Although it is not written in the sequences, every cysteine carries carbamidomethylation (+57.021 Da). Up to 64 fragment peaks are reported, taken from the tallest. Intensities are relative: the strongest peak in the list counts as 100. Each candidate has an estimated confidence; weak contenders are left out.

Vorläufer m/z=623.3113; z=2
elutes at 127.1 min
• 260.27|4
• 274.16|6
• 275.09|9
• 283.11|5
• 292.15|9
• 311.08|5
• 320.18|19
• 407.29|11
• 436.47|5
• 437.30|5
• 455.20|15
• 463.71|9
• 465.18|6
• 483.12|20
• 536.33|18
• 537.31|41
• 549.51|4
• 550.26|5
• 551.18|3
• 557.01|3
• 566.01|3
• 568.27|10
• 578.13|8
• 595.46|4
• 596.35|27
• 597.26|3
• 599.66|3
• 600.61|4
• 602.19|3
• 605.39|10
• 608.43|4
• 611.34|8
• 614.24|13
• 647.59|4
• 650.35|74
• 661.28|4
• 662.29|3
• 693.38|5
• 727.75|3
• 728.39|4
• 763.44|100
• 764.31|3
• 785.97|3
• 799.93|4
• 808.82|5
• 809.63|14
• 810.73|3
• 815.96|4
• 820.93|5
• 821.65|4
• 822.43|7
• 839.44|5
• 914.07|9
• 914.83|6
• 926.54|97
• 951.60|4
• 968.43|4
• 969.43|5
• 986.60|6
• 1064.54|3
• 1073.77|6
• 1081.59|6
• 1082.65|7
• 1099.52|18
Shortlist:
1. N(deam)GFYLNEFLK - very strong, 99%
Calculated mass: 1244.6077 Da
Error: +0.2 ppm
Taxon: Staphylococcus aureus
Order not fixed by the main ion series: N1-G2
Ion assignments:
y2 260.27
a3 292.15
b3 320.18
y3 407.29
a4 455.20
y7++ 463.71
b4-H2O 465.18
b4 483.12
y4 536.33
y8++ 537.31
a5 568.27
b5 596.35
b5 isotope 597.26
precursor-H2O++ 614.24
y5 650.35
b6-NH3 693.38
y6 763.44
y6 isotope 764.31
b7-NH3 822.43
b7 839.44
y7 926.54
b8-H2O 968.43
b8-NH3 969.43
b9-H2O 1081.59
b9 1099.52

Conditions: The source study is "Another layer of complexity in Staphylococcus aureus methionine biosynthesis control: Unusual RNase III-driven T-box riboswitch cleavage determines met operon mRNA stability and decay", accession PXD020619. Origin (species): Staphylococcus aureus subsp. aureus str. Newman. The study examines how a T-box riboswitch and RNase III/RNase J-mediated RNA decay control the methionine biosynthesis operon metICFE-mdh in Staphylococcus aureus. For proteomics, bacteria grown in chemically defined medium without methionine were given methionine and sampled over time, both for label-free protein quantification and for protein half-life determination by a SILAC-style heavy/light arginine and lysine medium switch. The digesting enzyme was trypsin. For these spectra the fragmentation method was CID. Low-resolution MS/MS; allow 0.5 m/z on fragment masses.